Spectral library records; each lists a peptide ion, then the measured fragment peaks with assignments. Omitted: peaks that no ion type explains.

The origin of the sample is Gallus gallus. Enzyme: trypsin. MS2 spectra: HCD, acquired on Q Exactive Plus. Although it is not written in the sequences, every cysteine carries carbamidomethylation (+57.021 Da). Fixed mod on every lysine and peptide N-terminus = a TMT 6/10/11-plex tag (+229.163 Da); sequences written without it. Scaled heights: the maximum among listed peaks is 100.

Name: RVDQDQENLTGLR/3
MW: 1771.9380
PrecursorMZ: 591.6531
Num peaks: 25
101.071 12 imm. Q
112.087 9 imm. R-NH3
158.092 16 y1-NH3
175.119 53 y1
193.639 6 b1²⁺
230.170 36 cleaved tag
300.686 100 b3²⁺
364.714 10 b4²⁺
422.228 76 b5²⁺
446.270 16 y4
486.255 8 b6²⁺
550.777 15 b7²⁺
583.335 15 b3-NH3
585.648 14 precursor-H2O³⁺
585.978 16 precursor-NH3³⁺
600.370 9 b3
607.806 31 b8²⁺
673.389 12 y6
711.388 6 b4-NH3
734.379 7 b11-H2O²⁺
743.379 12 b11²⁺
802.437 15 y7
930.494 25 y8
1045.518 8 y9
1173.575 12 y10
Match probability: 0.99

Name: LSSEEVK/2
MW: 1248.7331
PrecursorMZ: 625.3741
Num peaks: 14
102.055 3 imm. E
230.170 100 cleaved tag
315.259 21 a1
343.253 18 b1
376.275 45 y1
430.286 9 b2
475.342 14 y2
604.388 12 y3
646.361 12 b4
733.428 3 y4
775.399 19 b5
820.460 8 y5
874.472 8 b6
907.493 27 y6
Match probability: 0.99

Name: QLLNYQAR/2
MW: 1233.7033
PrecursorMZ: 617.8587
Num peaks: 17
101.071 9 imm. Q
136.076 37 imm. Y
158.092 10 y1-NH3
175.119 44 y1
229.130 6 y2-NH3
230.170 100 cleaved tag
330.234 8 a1
358.227 21 b1
471.314 20 b2
584.396 13 b3
609.351 14 precursor-NH3²⁺
651.320 9 y5
698.439 30 b4
764.402 12 y6
861.500 8 b5
877.495 17 y7
989.561 6 b6
Match probability: 0.99

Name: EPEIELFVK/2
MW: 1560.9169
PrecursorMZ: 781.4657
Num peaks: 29
120.081 6 imm. F
199.107 4 internal PE-CO
227.102 17 internal PE
230.169 76 cleaved tag
243.133 3 internal EI
331.216 50 a1
340.186 11 internal PEI
359.211 100 b1
376.275 53 y1
456.263 4 b2
469.229 11 internal PEIE
475.342 24 y2
557.315 5 a3
582.310 7 internal PEIEL
585.305 23 b3
622.410 28 y3
670.395 3 a4
698.390 11 b4
735.493 27 y4
772.455 7 precursor-H2O²⁺
827.431 32 b5
864.534 20 y5
912.515 3 a6
940.515 21 b6
977.619 16 y6
1059.585 5 a7
1087.584 22 b7
1186.652 12 b8
1203.715 65 y8
Match probability: 0.99